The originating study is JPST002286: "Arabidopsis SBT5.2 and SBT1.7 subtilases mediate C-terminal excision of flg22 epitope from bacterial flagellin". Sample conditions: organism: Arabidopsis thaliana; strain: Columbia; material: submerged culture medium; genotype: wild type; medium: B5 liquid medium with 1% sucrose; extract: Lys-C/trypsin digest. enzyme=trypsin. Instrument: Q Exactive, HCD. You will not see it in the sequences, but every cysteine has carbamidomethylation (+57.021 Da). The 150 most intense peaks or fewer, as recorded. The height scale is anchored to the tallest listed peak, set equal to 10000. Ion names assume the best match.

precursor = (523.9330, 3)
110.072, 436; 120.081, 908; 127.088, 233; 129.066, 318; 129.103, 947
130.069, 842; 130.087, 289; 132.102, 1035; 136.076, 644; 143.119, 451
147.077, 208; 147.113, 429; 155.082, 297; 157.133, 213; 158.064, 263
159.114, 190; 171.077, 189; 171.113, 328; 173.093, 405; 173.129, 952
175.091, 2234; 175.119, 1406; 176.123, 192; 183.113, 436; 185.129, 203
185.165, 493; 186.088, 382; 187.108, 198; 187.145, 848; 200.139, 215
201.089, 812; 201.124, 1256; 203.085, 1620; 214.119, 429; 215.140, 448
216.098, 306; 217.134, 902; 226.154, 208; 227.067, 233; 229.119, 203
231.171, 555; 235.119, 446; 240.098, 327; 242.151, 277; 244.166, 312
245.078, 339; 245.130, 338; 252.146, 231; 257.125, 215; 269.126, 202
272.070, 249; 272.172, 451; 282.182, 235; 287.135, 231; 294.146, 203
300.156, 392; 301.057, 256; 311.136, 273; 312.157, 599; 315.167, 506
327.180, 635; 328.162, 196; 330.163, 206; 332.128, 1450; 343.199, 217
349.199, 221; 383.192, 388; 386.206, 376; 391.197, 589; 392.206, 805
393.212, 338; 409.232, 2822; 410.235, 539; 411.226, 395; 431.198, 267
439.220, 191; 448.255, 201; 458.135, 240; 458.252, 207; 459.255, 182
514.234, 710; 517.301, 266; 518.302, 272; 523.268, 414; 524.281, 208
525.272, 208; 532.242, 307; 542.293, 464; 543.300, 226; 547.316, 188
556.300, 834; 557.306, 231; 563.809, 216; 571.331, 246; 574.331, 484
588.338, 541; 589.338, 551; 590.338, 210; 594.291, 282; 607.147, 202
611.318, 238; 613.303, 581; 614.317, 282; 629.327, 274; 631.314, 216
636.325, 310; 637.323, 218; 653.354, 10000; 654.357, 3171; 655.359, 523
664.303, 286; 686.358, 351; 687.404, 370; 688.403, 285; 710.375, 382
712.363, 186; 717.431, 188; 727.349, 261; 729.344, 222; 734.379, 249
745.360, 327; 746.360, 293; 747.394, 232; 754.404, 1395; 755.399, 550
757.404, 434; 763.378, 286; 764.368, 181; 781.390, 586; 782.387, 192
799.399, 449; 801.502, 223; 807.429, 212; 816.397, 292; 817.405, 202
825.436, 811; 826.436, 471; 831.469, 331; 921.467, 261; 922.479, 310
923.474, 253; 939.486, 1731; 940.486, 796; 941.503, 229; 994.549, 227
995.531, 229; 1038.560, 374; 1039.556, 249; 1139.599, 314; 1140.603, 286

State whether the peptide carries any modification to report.
None to report.

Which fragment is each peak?
175.119 -> y1 +R, 409.232 -> y3 +PH, 556.300 -> y4 +F, 653.354 -> y5 +P, 327.180 -> y5^2, 754.404 -> y6 +T, 825.436 -> y7 +A, 939.486 -> y8 +N, 1038.560 -> y9 +V, 1139.599 -> y10 +T, 203.085 -> b2 +MA, 332.128 -> b3 +E, 431.198 -> b4 +V, 532.242 -> b5 +T, 631.314 -> b6 +V, 745.360 -> b7 +N, 816.397 -> b8 +A, 392.206 -> y3-17, 636.325 -> y5-17, 807.429 -> y7-18, 921.467 -> y8-18, 611.318 -> y11-17^2, 514.234 -> b5-18, 613.303 -> b6-18, 727.349 -> b7-18, 175.091 -> a2, 155.082 -> int AT-18, 173.093 -> int AT, 173.129 -> int VT-28, 183.113 -> int VT-18, 186.088 -> int NA, 201.089 -> int AE, 201.124 -> int VT, 214.119 -> int VN, 217.134 -> int PF-28, 229.119 -> int EV, 235.119 -> int PH, 245.130 -> int PF, 269.126 -> int NAT-18, 287.135 -> int NAT, 300.156 -> int AEV, 315.167 -> int TVN, 386.206 -> int TVNA, 110.072 -> imm. H, 120.081 -> imm. F, 176.123 -> y1 13C, 393.212 -> y3-17 13C, 410.235 -> y3 13C, 557.306 -> y4 13C, 654.357 -> y5 13C, 655.359 -> y5 13C2, 746.360 -> b7 13C, 817.405 -> b8 13C, 826.436 -> y7 13C, 940.486 -> y8 13C, 1039.556 -> y9 13C, 1140.603 -> y10 13C

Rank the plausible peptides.
MAEVTVNATPFPHR, 0.99

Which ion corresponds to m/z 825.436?
That peak, m/z 825.436, is y7: the last 7 residues (ATPFPHR), charge 1+.